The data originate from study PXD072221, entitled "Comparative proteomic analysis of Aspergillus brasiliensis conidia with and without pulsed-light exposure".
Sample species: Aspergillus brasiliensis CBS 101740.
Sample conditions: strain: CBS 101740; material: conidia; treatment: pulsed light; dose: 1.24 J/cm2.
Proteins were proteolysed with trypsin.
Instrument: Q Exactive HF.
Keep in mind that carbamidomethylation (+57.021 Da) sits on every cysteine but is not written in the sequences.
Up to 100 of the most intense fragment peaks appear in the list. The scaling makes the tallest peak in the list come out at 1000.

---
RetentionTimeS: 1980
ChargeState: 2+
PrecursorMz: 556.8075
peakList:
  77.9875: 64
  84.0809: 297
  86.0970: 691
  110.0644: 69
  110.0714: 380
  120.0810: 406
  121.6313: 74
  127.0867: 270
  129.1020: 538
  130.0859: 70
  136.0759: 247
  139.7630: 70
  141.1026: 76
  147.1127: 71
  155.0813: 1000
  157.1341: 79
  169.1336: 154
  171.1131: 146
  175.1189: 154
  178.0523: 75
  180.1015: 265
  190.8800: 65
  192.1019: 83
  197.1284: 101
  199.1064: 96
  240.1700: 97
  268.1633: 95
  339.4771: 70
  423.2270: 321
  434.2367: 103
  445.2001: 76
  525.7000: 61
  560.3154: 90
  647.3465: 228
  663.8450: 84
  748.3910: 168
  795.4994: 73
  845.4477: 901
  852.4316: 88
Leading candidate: GPIPTSALSNR (99%)
Matched intensity: 53%
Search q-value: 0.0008
From protein: Proteasome subunit alpha type (ASPBRDRAFT_56558, A0A1L9UGN8)
Neutral mass: 1111.600 Da
Residues the ladder does not order: G1-P2, A7-N10
Annotation:
155.08: b2
845.45: y8
86.10: Imm-L/I
423.23: y8^2
127.09: a2
647.35: y6
748.39: y7
175.12: y1
171.11: internal PT-28
240.17: a3
199.11: internal PT
268.16: b3
560.32: y5